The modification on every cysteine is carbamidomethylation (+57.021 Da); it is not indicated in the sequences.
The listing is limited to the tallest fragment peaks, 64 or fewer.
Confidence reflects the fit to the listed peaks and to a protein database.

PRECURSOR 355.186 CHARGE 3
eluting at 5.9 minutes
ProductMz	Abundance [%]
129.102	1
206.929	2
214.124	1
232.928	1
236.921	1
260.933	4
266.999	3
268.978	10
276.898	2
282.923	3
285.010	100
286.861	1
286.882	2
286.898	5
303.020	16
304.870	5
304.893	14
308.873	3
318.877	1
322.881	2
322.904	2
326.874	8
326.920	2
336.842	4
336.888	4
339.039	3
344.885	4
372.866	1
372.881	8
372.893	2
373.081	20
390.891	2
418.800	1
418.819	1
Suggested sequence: KKPASM(+15.99)EEK - 0.60
Observed mass: 1062.536 Da
Peak labels: 129.102 -> b2++

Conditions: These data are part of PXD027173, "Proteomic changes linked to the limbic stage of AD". Taxonomy: Homo sapiens. Sample conditions: material: brain tissue, CA1 field of hippocampus; clinical group: Alzheimer's disease (Braak stage III-IV); extract: Fe(III)-IMAC phosphopeptide enrichment. Enzyme: trypsin. The instrument in this experiment was Q Exactive HF; ions were fragmented by HCD.